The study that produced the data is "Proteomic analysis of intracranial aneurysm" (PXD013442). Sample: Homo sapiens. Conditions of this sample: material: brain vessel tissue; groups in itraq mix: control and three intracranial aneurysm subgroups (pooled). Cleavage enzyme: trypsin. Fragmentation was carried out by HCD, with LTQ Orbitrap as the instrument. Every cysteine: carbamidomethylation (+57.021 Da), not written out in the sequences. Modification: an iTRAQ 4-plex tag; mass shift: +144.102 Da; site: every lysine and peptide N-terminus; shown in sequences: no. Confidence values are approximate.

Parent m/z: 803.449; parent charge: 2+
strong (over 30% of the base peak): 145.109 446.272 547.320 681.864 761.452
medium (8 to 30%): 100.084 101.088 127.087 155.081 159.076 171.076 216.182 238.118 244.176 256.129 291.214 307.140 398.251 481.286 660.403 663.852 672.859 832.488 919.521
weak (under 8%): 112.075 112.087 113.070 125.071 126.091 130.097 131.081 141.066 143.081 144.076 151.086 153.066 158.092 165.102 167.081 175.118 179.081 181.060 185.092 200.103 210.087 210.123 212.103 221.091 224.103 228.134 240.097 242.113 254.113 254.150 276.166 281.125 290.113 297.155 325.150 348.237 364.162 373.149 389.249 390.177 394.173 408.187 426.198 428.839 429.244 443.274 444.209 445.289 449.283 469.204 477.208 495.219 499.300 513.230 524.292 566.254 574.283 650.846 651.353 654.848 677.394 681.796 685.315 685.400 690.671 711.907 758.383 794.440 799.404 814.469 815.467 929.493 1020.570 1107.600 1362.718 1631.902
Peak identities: 175.118: y1 +R; 276.166: y2 +T; 389.249: y3 +L; 446.272: y4 +G; 547.320: y5 +T; 660.403: y6 +L; 761.452: y7 +T; 832.488: y8 +A; 919.521: y9 +S; 1020.570: y10 +T; 1107.600: y11 +S; 1362.718: y14 +PGT; 681.864: y14²⁺; 244.176: b1 +V; 398.251: b3 +PG; 499.300: b4 +T; 158.092: y1-NH3; 429.244: y4-NH3; 814.469: y8-H2O; 815.467: y8-NH3; 672.859: y14-H2O²⁺; 481.286: b4-H2O; 216.182: a1; 794.440: prec-H2O²⁺; 127.087: internal-PG-CO; 131.081: internal-GT-CO; 141.066: internal-GT-H2O; 155.081: internal-PG; 159.076: internal-GT; 238.118: internal-PGT-H2O; 256.129: internal-PGT; 444.209: internal-PGTST; 112.087: imm. R-NH3; 145.109: tag ion
Sequence: VPGTSTSATLTGLTR
How sure: almost certain, 99%
Other possibilities: none
PTMs: only the fixed ones | Backbone bonds with an ion: 13 of 14 | Source protein: Fibronectin (FN1, P02751) | Organism: Homo sapiens | Observed mass: 1604.883 Da | Order not shown by the fragments: P2-G3